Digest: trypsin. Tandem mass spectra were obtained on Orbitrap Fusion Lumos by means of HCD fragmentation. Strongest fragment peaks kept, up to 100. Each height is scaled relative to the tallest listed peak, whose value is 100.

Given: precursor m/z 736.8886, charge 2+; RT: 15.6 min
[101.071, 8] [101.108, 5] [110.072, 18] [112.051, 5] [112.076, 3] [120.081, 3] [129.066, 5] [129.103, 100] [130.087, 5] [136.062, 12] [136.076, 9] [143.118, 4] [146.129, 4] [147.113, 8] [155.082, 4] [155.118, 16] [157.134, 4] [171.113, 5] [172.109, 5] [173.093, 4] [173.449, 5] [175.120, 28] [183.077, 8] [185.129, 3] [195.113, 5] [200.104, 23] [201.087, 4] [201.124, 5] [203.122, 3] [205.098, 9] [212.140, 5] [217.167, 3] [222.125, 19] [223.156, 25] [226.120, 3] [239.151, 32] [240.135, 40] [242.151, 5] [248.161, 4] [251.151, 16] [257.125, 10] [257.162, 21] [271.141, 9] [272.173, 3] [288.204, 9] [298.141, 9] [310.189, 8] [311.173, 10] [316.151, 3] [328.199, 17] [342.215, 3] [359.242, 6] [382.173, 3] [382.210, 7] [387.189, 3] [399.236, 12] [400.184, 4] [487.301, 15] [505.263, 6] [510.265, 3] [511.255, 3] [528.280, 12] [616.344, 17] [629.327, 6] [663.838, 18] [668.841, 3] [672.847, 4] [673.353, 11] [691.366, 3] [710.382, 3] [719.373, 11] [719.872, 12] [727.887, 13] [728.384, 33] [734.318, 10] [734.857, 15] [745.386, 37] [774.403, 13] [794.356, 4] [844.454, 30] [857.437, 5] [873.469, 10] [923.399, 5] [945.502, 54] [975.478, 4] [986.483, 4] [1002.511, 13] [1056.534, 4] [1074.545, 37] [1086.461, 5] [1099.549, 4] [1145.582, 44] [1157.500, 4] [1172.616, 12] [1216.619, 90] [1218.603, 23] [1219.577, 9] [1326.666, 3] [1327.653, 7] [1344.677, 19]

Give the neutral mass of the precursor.
Neutral mass: 1471.763 Da; formula: (m/z − 1.00728) × 2.

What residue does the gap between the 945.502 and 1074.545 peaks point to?
It works out to 129.043, which fits glutamate (E) (residue mass 129.043).

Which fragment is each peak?
m/z 175.120: y1 +R
m/z 288.204: y2 +L
m/z 359.242: y3 +A
m/z 487.301: y4 +Q
m/z 616.344: y5 +E
m/z 745.386: y6 +E
m/z 844.454: y7 +V
m/z 945.502: y8 +T
m/z 1074.545: y9 +E
m/z 1145.582: y10 +A
m/z 1216.619: y11 +A
m/z 1344.677: y12 +Q
m/z 672.847: y12^2
m/z 257.162: b2 +KQ
m/z 328.199: b3 +A
m/z 399.236: b4 +A
m/z 528.280: b5 +E
m/z 629.327: b6 +T
m/z 857.437: b8 +VE
m/z 986.483: b9 +E
m/z 342.215: y3-NH3
m/z 1056.534: y9-H2O
m/z 1326.666: y12-H2O
m/z 1327.653: y12-NH3
m/z 663.838: y12-H2O^2
m/z 239.151: b2-H2O
m/z 240.135: b2-NH3
m/z 310.189: b3-H2O
m/z 311.173: b3-NH3
m/z 382.210: b4-NH3
m/z 510.265: b5-H2O
m/z 511.255: b5-NH3
m/z 710.382: b7-H2O
m/z 101.108: a1
m/z 727.887: parent-H2O^2
m/z 157.134: int AL-CO
m/z 172.109: int QA-CO
m/z 173.093: int AE-CO
m/z 183.077: int AE-H2O
m/z 185.129: int AL
m/z 200.104: int QA
m/z 201.087: int AE
m/z 201.124: int TV
m/z 271.141: int QAA
m/z 400.184: int QAAE
m/z 101.071: Imm-Q

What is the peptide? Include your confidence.
KQAAETVEEQALR, 99%

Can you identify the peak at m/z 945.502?
Ion y8 is the peak at m/z 945.502: the last 8 residues (TVEEQALR), charge 1+.

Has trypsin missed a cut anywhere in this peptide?
The missed-cleavage count is 1, with no cut after K1.

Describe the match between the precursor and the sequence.
The error is -0.3 ppm, given a calculated m/z of 736.8888.

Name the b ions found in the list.
b2, b3, b4, b5, b6, b8 and b9.